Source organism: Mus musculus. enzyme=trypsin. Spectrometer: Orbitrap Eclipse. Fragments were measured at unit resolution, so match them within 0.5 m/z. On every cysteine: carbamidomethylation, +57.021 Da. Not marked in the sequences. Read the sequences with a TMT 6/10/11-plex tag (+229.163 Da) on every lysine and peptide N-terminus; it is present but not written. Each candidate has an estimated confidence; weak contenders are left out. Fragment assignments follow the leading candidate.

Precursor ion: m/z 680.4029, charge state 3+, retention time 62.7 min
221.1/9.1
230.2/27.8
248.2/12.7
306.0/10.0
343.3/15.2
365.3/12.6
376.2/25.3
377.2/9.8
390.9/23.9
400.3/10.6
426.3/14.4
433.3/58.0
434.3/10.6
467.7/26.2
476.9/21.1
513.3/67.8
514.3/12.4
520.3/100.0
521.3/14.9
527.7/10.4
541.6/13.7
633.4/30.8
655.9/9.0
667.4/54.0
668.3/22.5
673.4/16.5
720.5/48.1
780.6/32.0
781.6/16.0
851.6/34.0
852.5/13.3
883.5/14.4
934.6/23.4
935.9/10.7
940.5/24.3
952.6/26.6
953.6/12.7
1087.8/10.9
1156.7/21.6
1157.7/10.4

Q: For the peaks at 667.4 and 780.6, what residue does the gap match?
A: Subtraction gives 113.2, which matches the residue mass of leucine or isoleucine (L/I) (113.1).

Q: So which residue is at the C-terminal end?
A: Lysine [K].

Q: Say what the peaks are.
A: 343.3 -> b1; 376.2 -> y1; 390.9 -> b6²⁺; 400.3 -> b2; 426.3 -> b7²⁺; 433.3 -> y2; 434.3 -> y2 13C; 476.9 -> b8²⁺; 513.3 -> b3; 514.3 -> b3 13C; 520.3 -> y3; 521.3 -> y3 13C; 541.6 -> b9-H2O²⁺; 633.4 -> y4; 667.4 -> b5; 668.3 -> b5 13C; 720.5 -> y5; 780.6 -> b6; 781.6 -> b6 13C; 851.6 -> b7; 852.5 -> b7 13C; 883.5 -> y6; 934.6 -> b8-H2O; 940.5 -> y7; 952.6 -> b8; 953.6 -> b8 13C; 1156.7 -> b10; 1157.7 -> b10 13C

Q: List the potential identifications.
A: LGLPGLATFGYSLSGK (confidence 0.99)